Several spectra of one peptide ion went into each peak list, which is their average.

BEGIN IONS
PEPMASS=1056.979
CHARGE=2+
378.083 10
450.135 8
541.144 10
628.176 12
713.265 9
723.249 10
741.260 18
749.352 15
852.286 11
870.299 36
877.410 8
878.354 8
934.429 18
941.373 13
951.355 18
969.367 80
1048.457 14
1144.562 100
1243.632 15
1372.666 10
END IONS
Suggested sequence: GC[Carbamidomethyl]C[Carbamidomethyl]YSLEVPLGQSEMLNR
Confidence: very strong, 99%
Elemental formula: C87H141N25O30S3; Calculated monoisotopic mass: 2111.9438 Da; Share of listed intensity explained: 96%; Backbone bonds with an ion: 9 of 17
Identified fragments: y6 = 749.352 | y7 = 877.410 | y8 = 934.429 | y10 = 1144.562 | y11 = 1243.632 | y12 = 1372.666 | b3 = 378.083 | b4 = 541.144 | b5 = 628.176 | b6 = 741.260 | b7 = 870.299 | b8 = 969.367 | b6-H2O = 723.249 | b7-H2O = 852.286 | b8-H2O = 951.355 | a6 = 713.265 | a8 = 941.373 | parent-NH3++ = 1048.457

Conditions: Organism of origin: Zea mays. Which fragmentation method? CID.